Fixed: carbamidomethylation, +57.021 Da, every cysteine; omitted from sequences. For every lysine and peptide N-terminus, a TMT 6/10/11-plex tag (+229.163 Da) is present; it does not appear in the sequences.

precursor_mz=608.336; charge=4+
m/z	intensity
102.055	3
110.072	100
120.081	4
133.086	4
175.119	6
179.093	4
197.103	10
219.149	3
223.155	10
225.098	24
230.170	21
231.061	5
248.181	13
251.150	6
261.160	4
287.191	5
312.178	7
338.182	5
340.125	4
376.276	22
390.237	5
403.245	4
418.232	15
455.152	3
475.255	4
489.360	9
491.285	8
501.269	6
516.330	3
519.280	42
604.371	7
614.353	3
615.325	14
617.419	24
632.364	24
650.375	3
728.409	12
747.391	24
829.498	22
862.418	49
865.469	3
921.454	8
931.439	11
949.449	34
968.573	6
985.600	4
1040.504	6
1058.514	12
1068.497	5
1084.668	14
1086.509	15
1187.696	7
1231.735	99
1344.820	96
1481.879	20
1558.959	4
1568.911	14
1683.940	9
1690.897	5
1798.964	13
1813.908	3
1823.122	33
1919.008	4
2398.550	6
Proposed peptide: GMTLN(deam)DSHIFVRPDQIK, very strong, 99%
Mods: deamidation on N5
Calculated monoisotopic mass: 2429.3143 Da
Explained intensity: 85%
Bond coverage: 15 of 16
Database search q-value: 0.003
Protein match: Threonine--tRNA ligase (thrS, P67584)
Protein positions: 380-396
Protein's organism: Staphylococcus aureus
Measured neutral mass: 2429.315 Da
Residues the ladder does not order: P13-D14
Ion assignments:
110.072 H immonium
120.081 F immonium
197.103 int(SH-28)
223.155 int(HI-28)
225.098 int(SH)
230.170 tag ion
231.061 int(N(deam)D)
251.150 int(HI)
261.160 int(IF)
287.191 b1
338.182 int(SHI)
340.125 int(DSH)
376.276 y1
390.237 a2
403.245 int(FVR)
418.232 b2
455.152 int(N(deam)DSH)
489.360 y2
491.285 a3
501.269 b3-18
516.330 int(IFVR)
519.280 b3
604.371 a4
614.353 b4-18
617.419 y3
632.364 b4
747.391 b5
829.498 y5
862.418 b6
921.454 a7
931.439 b7-18
949.449 b7
968.573 y6-17
985.600 y6
1058.514 a8
1068.497 b8-18
1084.668 y7
1086.509 b8
1231.735 y8
1344.820 y9
1481.879 y10
1568.911 y11
1683.940 y12
1798.964 y13
1813.908 b14

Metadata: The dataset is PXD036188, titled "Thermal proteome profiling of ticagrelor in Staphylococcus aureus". The sample was sourced from Staphylococcus aureus. Digestion protease: trypsin. Spectra were acquired on Q Exactive.